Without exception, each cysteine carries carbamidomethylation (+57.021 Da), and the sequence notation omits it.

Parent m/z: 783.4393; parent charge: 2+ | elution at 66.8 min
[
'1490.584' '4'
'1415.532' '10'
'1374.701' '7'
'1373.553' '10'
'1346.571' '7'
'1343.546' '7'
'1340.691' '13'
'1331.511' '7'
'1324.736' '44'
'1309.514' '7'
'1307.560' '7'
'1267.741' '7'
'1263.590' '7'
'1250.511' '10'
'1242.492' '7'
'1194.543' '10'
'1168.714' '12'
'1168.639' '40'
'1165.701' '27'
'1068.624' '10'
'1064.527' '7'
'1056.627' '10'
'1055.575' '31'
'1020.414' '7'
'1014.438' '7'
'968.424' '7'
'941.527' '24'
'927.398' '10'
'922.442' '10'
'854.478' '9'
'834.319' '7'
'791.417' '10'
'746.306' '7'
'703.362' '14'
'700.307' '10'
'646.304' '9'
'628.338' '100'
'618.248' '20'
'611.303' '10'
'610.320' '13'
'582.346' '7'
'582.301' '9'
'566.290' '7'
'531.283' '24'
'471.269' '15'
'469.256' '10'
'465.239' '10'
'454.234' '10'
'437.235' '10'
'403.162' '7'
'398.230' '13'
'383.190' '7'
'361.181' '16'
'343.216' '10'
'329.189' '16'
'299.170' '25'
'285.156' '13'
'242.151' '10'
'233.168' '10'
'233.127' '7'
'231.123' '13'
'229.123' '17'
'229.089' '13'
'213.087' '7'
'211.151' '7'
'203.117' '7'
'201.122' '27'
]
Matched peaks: b2 at 242.15, int(QGV) at 285.16, b3 at 299.17, y3 at 329.19, y9++ at 471.27, y8 at 854.48, y9 at 941.53, y10 at 1055.58, y11 at 1168.64, y12 at 1267.74, y13 at 1324.74
Interpretation: LQGVLNSAPLMLPGR [0.90]
Molecular formula: C69H120N20O19S | Precursor error: -7.6 ppm | Explained intensity: 26% | Backbone bonds with an ion: 7 of 14 | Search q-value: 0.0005

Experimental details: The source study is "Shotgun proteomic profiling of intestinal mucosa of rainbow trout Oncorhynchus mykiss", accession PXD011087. Species of origin: Oncorhynchus mykiss. Sample details: material: posterior intestinal mucosa; treatment: mock exposure (sterile tryptic soya broth); time: 3 days post exposure; extract: FASP tryptic digest. Proteolysis was carried out with trypsin. Spectra were acquired on TripleTOF 5600.